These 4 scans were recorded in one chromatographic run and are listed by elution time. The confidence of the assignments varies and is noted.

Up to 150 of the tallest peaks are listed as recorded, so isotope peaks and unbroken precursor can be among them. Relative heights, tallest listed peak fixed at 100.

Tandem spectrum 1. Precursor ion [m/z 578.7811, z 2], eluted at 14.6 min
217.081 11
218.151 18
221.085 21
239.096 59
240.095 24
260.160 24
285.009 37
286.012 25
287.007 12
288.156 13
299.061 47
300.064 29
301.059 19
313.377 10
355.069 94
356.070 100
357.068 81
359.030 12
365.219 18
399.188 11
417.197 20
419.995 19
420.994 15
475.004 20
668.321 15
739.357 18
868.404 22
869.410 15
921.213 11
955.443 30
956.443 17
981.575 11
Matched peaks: 218.151 y2, 260.160 a2, 288.156 b2, 365.219 y3, 399.188 b3-H2O, 417.197 b3, 668.321 y6, 739.357 y7, 868.404 y8, 869.410 y8 iso1, 955.443 y9, 956.443 y9 iso1
Best match: K[+72.0211]SEASSEFAK at M+1, probability 90%

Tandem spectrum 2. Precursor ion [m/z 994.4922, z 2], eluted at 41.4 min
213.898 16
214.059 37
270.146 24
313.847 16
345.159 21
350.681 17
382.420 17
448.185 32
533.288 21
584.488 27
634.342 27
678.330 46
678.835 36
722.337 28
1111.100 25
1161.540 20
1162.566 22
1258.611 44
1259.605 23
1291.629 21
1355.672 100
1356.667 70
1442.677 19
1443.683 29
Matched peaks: 345.159 b3, 448.185 C[+57.0215]K[+72.0211]S internal, 533.288 y5, 634.342 y6, 678.330 y13²⁺, 678.835 y13²⁺ iso1, 1161.540 y11, 1258.611 y12, 1259.605 y12 iso1, 1355.672 y13, 1356.667 y13 iso1, 1442.677 y14, 1443.683 y14 iso1
Best match: IAC[+57.0215]K[+72.0211]SPPPESVDTPTSTK at M+1, probability 40%

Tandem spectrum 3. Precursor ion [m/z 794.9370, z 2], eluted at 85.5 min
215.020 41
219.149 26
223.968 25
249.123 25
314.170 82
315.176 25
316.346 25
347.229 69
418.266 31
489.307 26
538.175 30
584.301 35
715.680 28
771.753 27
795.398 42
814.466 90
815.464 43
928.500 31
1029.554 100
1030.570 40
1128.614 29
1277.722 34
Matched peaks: 314.170 b3, 315.176 b3 iso1, 347.229 y2, 418.266 y3, 489.307 y4, 814.466 y7, 815.464 y7 iso1, 928.500 y8, 1029.554 y9, 1128.614 y10
Best match: ALEFVTNPDIAAK[+72.0211]K, probability 90%

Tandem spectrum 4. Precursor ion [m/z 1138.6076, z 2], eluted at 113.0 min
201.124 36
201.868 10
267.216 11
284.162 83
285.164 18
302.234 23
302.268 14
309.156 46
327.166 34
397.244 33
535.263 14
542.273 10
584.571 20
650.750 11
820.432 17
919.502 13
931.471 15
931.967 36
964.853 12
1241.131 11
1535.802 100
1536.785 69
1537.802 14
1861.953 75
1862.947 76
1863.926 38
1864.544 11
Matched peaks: 201.124 b2, 284.162 b3-H2O, 285.164 b3-H2O iso1, 309.156 PTQ-H2O internal, 327.166 PTQ internal, 397.244 b4-H2O, 535.263 y3, 820.432 y6, 919.502 y7, 931.471 y15²⁺, 1535.802 y12, 1861.953 y15, 1862.947 y15 iso1
Best match: TVTIPTQPYQDIVTALK[+72.0211]C[+57.0215]R, probability 40%

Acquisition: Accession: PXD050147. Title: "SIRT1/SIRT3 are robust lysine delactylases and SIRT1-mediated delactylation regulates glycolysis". organism=Homo sapiens. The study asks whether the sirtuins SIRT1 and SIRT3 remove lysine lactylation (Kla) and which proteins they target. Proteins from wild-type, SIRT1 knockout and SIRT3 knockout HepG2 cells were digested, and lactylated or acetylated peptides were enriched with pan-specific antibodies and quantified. The sample: strain: HepG2; material: cells; health: hepatoblastoma; genotype: wild type; extract: lysine lactylation peptide enrichment (pan anti-Kla). Proteolysis: trypsin. Fragment spectra were generated by HCD and measured on Q Exactive HF.